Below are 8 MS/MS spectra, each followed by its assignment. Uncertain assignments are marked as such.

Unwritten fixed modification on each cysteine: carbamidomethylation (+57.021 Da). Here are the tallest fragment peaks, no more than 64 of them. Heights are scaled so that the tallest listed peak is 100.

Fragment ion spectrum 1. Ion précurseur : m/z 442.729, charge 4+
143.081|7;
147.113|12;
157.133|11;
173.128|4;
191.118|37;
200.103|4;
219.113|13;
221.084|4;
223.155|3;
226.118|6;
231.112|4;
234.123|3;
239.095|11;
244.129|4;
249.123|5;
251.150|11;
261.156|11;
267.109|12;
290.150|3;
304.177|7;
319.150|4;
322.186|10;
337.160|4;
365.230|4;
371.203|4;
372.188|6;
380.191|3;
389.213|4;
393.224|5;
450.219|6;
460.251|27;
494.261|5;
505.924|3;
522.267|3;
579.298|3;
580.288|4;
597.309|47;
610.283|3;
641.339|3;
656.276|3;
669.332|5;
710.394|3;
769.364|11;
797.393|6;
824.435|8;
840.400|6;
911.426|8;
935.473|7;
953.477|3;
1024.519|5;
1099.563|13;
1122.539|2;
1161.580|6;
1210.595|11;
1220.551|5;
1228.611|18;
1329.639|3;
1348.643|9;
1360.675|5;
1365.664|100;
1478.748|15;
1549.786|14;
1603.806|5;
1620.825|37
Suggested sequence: FAALHEFQNLHAQNK
Confidence: 99%
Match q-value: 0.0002
Fragment matches: y1 147.113 | y2 261.156 | y3 389.213 | y4 460.251 | y5 597.309 | y6 710.394 | y7 824.435 | y9 1099.563 | y10 1228.611 | y11 1365.664 | y12 1478.748 | y13 1549.786 | y14 1620.825 | b2 219.113 | b3 290.150 | b6 669.332 | y2-NH3 244.129 | y3-H2O 371.203 | y3-NH3 372.188 | y5-NH3 580.288 | y8-NH3 935.473 | y10-H2O 1210.595 | y11-NH3 1348.643 | a2 191.118 | a6 641.339 | internal AA 143.081 | internal AQ 200.103 | internal LH-CO 223.155 | internal LH 251.150 | internal HE 267.109 | internal ALH 322.186 | internal HAQ 337.160 | internal LHE 380.191 | internal AALH 393.224

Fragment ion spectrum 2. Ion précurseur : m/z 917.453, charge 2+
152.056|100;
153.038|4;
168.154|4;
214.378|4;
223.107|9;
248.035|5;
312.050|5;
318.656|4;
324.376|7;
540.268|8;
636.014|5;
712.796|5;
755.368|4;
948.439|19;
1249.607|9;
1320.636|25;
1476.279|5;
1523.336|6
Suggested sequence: LGQSQATSLGHDVETYK
Confidence: 90%
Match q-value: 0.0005
Fragment matches: y4 540.268 | y8 948.439 | y11 1249.607 | y12 1320.636 | b8-H2O 755.368

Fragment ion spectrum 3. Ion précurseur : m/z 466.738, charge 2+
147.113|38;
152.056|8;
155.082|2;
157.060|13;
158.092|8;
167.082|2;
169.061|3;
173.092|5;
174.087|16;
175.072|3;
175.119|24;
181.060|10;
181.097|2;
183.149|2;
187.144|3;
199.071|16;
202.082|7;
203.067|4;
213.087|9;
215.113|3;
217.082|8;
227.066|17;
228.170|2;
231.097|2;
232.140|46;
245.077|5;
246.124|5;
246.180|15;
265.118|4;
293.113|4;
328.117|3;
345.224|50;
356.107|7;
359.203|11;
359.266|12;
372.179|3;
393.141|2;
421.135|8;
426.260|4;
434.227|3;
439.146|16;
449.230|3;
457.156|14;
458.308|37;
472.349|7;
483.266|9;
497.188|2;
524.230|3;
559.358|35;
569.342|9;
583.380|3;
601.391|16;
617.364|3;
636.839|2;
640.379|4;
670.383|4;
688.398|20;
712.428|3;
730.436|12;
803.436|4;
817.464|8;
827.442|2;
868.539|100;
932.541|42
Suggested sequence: EDETLIGR
Confidence: 99%
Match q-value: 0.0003
Fragment matches: y1 175.119 | y2 232.140 | y3 345.224 | y4 458.308 | y5 559.358 | y6 688.398 | b2 245.077 | y1-NH3 158.092 | y2-NH3 215.113 | y6-H2O 670.383 | b2-H2O 227.066 | b3-H2O 356.107 | b4-H2O 457.156 | a2 217.082

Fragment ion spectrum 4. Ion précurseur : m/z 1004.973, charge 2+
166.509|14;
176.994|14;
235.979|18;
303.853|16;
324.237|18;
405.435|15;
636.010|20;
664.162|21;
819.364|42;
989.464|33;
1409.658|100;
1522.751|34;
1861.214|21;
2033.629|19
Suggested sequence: NDSGLLSWFGLGGGASEADR
Confidence: 60%
Next best: something unlisted (prob. 40%)
Fragment matches: y9 819.364 | y11 989.464 | y14 1409.658 | y15 1522.751

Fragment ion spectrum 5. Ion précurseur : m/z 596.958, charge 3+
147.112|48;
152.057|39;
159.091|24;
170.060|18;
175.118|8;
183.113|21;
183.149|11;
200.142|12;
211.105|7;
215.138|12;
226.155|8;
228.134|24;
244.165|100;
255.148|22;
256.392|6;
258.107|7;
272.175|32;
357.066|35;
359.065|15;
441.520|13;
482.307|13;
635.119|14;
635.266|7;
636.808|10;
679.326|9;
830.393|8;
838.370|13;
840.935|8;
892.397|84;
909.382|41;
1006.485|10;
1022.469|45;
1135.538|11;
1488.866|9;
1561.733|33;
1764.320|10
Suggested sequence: LNSTTHLIDDTSEQSK
Confidence: 90%
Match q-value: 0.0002
Fragment matches: y1 147.112 | y6 679.326 | y8 909.382 | y9 1022.469 | y10 1135.538 | y11++ 636.808 | y14 1561.733 | b2 228.134 | b2-NH3 211.105 | a2 200.142

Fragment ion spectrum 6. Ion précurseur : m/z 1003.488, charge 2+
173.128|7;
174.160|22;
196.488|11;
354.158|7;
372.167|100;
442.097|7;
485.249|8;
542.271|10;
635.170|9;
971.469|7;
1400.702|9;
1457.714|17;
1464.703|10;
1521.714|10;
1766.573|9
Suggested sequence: AYHIGPPLAAESYLNM(+15.99)DK
Confidence: 60%
Next best: something unlisted (prob. 40%)
Fragment matches: y13 1464.703 | y14 1521.714 | b3 372.167 | b4 485.249 | b5 542.271 | y13-CH4SO 1400.702 | b3-H2O 354.158

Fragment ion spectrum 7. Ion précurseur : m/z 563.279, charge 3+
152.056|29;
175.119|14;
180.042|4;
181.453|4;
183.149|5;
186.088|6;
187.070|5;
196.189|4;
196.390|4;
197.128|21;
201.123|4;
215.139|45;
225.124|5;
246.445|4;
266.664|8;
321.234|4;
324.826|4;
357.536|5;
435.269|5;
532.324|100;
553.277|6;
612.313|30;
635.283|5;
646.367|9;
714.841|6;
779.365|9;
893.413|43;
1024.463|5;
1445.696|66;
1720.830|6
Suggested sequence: ELGDRPENMNPLFR
Confidence: 90%
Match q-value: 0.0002
Fragment matches: y1 175.119 | y3 435.269 | y4 532.324 | y4++ 266.664 | y5 646.367 | y12 1445.696 | y12-NH3++ 714.841 | b2-H2O 225.124 | b5-H2O 553.277 | b7-H2O 779.365 | b8-H2O 893.413 | a2 215.139

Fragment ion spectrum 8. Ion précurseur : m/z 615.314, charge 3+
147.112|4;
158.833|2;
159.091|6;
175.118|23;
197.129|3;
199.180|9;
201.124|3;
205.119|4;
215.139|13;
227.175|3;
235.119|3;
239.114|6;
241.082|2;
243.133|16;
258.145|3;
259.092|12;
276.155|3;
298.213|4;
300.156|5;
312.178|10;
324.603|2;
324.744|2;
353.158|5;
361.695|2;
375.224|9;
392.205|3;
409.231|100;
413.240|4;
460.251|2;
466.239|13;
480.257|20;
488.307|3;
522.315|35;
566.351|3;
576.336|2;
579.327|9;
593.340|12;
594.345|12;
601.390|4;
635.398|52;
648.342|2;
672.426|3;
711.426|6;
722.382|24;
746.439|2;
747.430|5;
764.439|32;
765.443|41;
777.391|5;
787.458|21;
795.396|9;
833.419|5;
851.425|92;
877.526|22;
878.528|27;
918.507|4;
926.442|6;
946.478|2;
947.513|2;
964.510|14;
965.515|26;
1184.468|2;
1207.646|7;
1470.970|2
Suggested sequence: NTHLISEMMDALLVEK
Confidence: 90%
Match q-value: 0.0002
Fragment matches: y1 147.112 | y2 276.155 | y3 375.224 | y4 488.307 | y5 601.390 | y6 672.426 | y7 787.458 | y8 918.507 | b3 353.158 | b4 466.239 | b5 579.327 | b7 795.396 | b8 926.442 | y2-H2O 258.145 | b6-H2O 648.342 | b7-H2O 777.391

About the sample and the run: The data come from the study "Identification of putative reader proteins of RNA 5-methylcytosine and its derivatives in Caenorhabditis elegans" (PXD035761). The origin of the sample is Caenorhabditis elegans. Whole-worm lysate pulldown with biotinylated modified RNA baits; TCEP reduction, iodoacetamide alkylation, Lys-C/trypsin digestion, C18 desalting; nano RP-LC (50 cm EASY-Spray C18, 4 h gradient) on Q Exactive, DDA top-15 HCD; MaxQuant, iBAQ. Proteolysis: trypsin. Instrument of acquisition: Q Exactive. Fragment peaks have been charge-reduced to 1+ wherever their charge could be determined.